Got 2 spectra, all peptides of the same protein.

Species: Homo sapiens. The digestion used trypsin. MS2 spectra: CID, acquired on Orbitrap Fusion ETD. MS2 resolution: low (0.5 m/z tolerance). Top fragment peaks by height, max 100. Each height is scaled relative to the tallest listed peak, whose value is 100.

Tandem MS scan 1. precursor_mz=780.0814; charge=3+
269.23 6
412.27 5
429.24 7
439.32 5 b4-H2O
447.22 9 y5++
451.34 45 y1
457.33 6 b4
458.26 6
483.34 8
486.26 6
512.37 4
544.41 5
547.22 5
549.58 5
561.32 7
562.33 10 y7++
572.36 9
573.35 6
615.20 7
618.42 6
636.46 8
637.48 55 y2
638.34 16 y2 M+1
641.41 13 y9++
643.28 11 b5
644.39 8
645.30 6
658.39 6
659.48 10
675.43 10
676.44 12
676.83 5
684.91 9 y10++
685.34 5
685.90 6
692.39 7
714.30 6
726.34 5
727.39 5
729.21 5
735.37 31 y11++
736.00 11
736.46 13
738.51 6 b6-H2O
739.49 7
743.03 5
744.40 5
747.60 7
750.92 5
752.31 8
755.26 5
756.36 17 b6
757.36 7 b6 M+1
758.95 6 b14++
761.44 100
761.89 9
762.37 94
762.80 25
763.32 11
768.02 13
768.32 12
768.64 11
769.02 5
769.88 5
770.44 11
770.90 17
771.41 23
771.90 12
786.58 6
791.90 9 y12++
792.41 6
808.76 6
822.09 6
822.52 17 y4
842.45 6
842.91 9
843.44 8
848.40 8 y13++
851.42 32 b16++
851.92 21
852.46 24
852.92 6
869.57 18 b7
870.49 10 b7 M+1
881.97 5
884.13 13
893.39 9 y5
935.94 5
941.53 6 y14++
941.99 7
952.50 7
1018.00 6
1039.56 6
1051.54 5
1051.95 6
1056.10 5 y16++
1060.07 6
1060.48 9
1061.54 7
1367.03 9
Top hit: INTQWLLTSGTTEANAWK[iTRAQ8plex] - 99%

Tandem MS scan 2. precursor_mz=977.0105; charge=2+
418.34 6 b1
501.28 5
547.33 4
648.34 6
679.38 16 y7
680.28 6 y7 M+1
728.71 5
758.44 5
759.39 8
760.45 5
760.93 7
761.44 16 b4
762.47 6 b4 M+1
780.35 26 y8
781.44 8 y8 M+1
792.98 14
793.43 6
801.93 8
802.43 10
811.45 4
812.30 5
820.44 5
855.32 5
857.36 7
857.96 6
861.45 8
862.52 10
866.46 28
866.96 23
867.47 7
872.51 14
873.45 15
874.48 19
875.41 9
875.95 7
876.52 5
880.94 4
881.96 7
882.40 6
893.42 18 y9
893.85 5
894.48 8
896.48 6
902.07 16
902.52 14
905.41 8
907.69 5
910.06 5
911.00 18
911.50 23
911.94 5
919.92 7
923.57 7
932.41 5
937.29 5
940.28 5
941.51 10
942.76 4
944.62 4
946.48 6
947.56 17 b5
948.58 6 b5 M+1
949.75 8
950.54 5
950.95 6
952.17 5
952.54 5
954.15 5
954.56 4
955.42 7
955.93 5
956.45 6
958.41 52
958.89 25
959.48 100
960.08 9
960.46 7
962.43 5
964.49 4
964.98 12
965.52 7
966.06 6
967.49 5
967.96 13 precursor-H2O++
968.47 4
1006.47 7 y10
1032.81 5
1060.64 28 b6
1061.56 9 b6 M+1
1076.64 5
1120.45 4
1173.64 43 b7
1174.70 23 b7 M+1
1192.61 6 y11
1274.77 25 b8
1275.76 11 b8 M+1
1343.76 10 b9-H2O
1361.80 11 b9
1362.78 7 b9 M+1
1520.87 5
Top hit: [iTRAQ8plex]-INTQWLLTSGTTEAN - 99%

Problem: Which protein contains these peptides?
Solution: Streptavidin (P22629, Streptomyces avidinii).

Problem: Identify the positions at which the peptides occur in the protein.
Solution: INTQWLLTSGTTEAN (128-142), INTQWLLTSGTTEANAWK (128-145).

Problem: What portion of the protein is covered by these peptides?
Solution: 18 of 183 residues; coverage 10%.